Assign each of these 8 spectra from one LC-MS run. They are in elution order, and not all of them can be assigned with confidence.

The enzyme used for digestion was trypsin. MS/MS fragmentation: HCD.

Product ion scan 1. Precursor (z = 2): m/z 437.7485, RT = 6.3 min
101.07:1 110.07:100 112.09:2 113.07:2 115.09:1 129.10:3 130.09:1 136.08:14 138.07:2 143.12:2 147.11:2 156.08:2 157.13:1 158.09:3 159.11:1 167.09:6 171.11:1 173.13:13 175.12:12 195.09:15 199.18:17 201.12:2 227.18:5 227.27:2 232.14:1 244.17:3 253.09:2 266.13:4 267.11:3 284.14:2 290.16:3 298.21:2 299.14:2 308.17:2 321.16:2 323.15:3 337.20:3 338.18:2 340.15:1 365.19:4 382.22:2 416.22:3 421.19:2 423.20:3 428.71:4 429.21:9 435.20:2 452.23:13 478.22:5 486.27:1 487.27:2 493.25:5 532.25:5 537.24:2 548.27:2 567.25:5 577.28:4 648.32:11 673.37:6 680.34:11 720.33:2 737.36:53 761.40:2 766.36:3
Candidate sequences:
1. IIAVGHQH	firm, 98%
Order not shown by the fragments: none
Fragment matches: y1 +H at 156.08, y2 +Q at 284.14, y3 +H at 421.19, y4 +G at 478.22, y5 +V at 577.28, y6 +A at 648.32, y7 +I at 761.40, b2 +II at 227.18, b3 +A at 298.21, y1-18 at 138.07, y2-18 at 266.13, y2-17 at 267.11, a2 at 199.18, int(GHQ) at 323.15, int(AVGH) at 365.19, immonium Q at 101.07, immonium H at 110.07

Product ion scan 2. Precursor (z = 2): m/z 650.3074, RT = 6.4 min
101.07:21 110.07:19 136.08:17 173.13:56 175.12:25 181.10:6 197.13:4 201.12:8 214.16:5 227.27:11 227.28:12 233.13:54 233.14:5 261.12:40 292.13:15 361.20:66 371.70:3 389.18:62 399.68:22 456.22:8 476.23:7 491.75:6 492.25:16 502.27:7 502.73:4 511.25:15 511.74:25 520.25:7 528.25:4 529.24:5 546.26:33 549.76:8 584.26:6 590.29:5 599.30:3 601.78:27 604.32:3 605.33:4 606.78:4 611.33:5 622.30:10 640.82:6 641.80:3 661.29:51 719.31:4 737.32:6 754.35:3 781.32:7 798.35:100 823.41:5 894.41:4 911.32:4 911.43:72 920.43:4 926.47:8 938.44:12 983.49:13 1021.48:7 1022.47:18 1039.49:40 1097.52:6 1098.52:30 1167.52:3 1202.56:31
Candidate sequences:
1. PYQLHDQNER	firm, 99%
Order not shown by the fragments: Q7-E9
Fragment matches: y1 +R at 175.12, y4 +QNE at 546.26, y5 +D at 661.29, y6 +H at 798.35, y6(2+) at 399.68, y7 +L at 911.43, y7(2+) at 456.22, y8 +Q at 1039.49, y8(2+) at 520.25, y9 +Y at 1202.56, y9(2+) at 601.78, b2 +PY at 261.12, b3 +Q at 389.18, b4 +L at 502.27, b6 +HD at 754.35, y4-18 at 528.25, y4-17 at 529.24, y6-17 at 781.32, y7-17 at 894.41, y8-18 at 1021.48, y8-17 at 1022.47, y8-18(2+) at 511.25, y8-17(2+) at 511.74, b5-17 at 622.30, b6-17 at 737.32, a2 at 233.13, int(YQ) at 292.13, immonium Q at 101.07, immonium H at 110.07, immonium Y at 136.08

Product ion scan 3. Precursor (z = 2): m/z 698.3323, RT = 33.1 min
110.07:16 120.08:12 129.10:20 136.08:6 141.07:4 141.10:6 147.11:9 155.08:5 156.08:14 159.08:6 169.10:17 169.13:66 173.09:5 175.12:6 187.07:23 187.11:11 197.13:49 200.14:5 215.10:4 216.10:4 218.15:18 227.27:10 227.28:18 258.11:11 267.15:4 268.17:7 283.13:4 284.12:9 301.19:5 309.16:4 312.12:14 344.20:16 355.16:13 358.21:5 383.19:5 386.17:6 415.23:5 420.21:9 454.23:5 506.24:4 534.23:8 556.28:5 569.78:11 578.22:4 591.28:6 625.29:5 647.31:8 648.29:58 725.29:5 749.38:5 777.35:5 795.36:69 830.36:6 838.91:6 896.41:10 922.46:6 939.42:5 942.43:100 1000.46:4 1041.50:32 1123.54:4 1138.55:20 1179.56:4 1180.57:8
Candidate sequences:
1. ADAPVFFGGNSDAK	firm, 99%
Order not shown by the fragments: A1-D2, G9-N10, S11-D12
Fragment matches: y1 +K at 147.11, y2 +A at 218.15, y4 +SD at 420.21, y6 +GN at 591.28, y7 +G at 648.29, y8 +F at 795.36, y9 +F at 942.43, y10 +V at 1041.50, y11 +P at 1138.55, y11(2+) at 569.78, b2 +AD at 187.07, b3 +A at 258.11, b4 +P at 355.16, b5 +V at 454.23, y1-18 at 129.10, y2-18 at 200.14, y8-18 at 777.35, a2 at 159.08, int(AP-28) at 141.10, int(AP) at 169.10, int(PV-28) at 169.13, int(PV) at 197.13, int(APV) at 268.17, int(DAP) at 284.12, int(PVF) at 344.20, int(DAPV) at 383.19, int(APVF) at 415.23, immonium F at 120.08

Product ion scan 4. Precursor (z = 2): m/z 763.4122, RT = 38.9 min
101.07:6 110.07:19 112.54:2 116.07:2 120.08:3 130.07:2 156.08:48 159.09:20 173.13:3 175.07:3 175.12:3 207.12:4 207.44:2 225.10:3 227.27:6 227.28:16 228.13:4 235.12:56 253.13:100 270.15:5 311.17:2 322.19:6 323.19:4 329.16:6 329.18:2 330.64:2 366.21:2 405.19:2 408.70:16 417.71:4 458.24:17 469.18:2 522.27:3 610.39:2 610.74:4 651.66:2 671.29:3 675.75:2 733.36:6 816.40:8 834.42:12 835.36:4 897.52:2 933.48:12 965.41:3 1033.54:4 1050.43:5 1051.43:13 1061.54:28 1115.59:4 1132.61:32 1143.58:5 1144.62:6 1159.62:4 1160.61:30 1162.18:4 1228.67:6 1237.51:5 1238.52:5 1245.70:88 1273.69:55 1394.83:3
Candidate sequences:
1. RGDYLGATVQVIPH	firm, 99%
Order not shown by the fragments: R1-D3, Y4-A7
Fragment matches: y1 +H at 156.08, y2 +P at 253.13, y3 +I at 366.21, b3 +RGD at 329.16, b7 at 733.36, b8 +T at 834.42, b8(2+) at 417.71, b9 +V at 933.48, b10 +Q at 1061.54, b11 +V at 1160.61, b12 +I at 1273.69, y2-18 at 235.12, b8-18 at 816.40, b8-18(2+) at 408.70, b9-18(2+) at 458.24, b10-18(2+) at 522.27, b11-17 at 1143.58, a10 at 1033.54, a11 at 1132.61, a12 at 1245.70, int(VQ) at 228.13, int(TVQ) at 329.18, immonium Q at 101.07, immonium H at 110.07

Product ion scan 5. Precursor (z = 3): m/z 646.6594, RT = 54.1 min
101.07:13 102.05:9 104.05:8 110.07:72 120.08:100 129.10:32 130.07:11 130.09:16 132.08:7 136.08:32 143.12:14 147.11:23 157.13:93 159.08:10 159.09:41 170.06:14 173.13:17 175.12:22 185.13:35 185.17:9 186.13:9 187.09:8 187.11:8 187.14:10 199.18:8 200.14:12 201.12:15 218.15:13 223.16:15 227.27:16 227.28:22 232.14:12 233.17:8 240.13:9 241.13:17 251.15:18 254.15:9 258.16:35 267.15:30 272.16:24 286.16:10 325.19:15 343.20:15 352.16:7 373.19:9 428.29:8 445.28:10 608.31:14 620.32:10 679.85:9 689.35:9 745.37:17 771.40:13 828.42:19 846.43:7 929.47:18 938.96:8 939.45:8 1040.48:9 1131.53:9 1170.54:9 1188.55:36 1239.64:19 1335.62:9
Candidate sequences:
1. AITGIFFGSDTGNT[-18.0106]ENIAK	tentative, 55%
2. AITGIFFGSDTGNTE[-18.0106]NIAK	speculative, 25%
3. something unlisted	speculative, 20%
Fragment matches (first sequence): y1 +K at 147.11, y2 +A at 218.15, y4 +NI at 445.28, y7 +NT[-18.0106]E at 771.40, y8 +G at 828.42, y9 +T at 929.47, y11 +SD at 1131.53, y12 +G at 1188.55, y13 +F at 1335.62, b2 +AI at 185.13, b4 +TG at 343.20, y1-18 at 129.10, y1-17 at 130.09, y2-18 at 200.14, y2-17 at 201.12, y12-18 at 1170.54, b4-18 at 325.19, a2 at 157.13, int(ITG-18) at 254.15, int(ITG) at 272.16, int(FFG) at 352.16, immonium E at 102.05, immonium F at 120.08

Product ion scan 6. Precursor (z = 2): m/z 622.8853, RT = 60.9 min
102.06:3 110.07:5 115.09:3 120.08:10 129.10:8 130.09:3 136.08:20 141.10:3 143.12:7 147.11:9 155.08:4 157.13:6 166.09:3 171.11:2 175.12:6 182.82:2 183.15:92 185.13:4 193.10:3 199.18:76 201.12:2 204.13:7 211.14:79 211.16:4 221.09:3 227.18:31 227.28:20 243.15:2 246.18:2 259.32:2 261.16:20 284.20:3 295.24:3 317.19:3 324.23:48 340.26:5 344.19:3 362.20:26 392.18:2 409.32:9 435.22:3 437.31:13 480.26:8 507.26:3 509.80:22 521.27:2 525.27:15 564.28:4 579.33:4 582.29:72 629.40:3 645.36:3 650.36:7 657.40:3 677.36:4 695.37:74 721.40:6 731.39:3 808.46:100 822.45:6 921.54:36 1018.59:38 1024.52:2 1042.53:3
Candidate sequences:
1. LLPLLIGYTGGK	firm, 99%
Order not shown by the fragments: none
Fragment matches: y1 +K at 147.11, y2 +G at 204.13, y3 +G at 261.16, y4 +T at 362.20, y5 +Y at 525.27, y6 +G at 582.29, y7 +I at 695.37, y8 +L at 808.46, y9 +L at 921.54, y10 +P at 1018.59, y10(2+) at 509.80, b2 +LL at 227.18, b3 +P at 324.23, b4 +L at 437.31, y1-18 at 129.10, y1-17 at 130.09, y3-18 at 243.15, y4-18 at 344.19, y5-18 at 507.26, y6-18 at 564.28, y7-18 at 677.36, a2 at 199.18, a4 at 409.32, int(IG-28) at 143.12, int(IG) at 171.11, int(LP-28) at 183.15, int(GY-28) at 193.10, int(LP) at 211.14, int(GY) at 221.09, int(LIG) at 284.20, int(LLI) at 340.26, int(IGYT) at 435.22, int(PLLIGY) at 657.40, immonium Y at 136.08

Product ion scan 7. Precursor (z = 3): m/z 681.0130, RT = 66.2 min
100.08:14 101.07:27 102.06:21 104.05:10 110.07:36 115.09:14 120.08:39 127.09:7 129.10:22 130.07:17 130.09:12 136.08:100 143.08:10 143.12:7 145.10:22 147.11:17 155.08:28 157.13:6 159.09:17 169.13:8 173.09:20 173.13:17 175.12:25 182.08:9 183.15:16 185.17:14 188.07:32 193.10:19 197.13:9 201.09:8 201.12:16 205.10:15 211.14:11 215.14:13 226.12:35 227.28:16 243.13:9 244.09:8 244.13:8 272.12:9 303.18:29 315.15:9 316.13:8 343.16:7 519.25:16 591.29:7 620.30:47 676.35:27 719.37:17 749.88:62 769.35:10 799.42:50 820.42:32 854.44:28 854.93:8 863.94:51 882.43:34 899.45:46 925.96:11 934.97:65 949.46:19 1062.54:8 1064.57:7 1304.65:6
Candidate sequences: no reliable match

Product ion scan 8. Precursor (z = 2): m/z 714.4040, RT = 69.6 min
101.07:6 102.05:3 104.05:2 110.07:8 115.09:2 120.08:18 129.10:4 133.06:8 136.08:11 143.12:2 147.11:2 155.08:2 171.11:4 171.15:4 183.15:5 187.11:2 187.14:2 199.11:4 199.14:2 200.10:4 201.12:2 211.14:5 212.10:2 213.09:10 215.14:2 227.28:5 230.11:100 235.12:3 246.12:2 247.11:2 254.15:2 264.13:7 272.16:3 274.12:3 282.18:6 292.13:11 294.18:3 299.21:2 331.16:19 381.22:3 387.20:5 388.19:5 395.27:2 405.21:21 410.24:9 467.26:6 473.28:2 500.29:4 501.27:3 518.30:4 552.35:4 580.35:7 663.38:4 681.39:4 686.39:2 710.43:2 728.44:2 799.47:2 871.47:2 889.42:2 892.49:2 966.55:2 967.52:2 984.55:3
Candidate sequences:
1. QYLLPLAQGITPN	good, 90%
Order not shown by the fragments: Q1-Y2, P5-L6
Fragment matches: y1 +N at 133.06, y2 +P at 230.11, y3 +T at 331.16, y5 +GI at 501.27, b2 +QY at 292.13, b3 +L at 405.21, b4 +L at 518.30, b6 +PL at 728.44, b7 +A at 799.47, b9 +QG at 984.55, y2-18 at 212.10, y2-17 at 213.09, y9-18 at 892.49, b2-18 at 274.12, b3-18 at 387.20, b3-17 at 388.19, b4-18 at 500.29, b6-18 at 710.43, b9-18 at 966.55, b9-17 at 967.52, a1 at 101.07, a2 at 264.13, int(GI-28) at 143.12, int(GI) at 171.11, int(LP-28) at 183.15, int(IT-28) at 187.14, int(TP) at 199.11, int(AQ) at 200.10, int(LP) at 211.14, int(IT) at 215.14, int(GIT-18) at 254.15, int(GIT) at 272.16, int(PLA) at 282.18, int(LPLA) at 395.27, int(PLAQ) at 410.24, int(PLAQG) at 467.26, int(PLAQGI) at 580.35, immonium Y at 136.08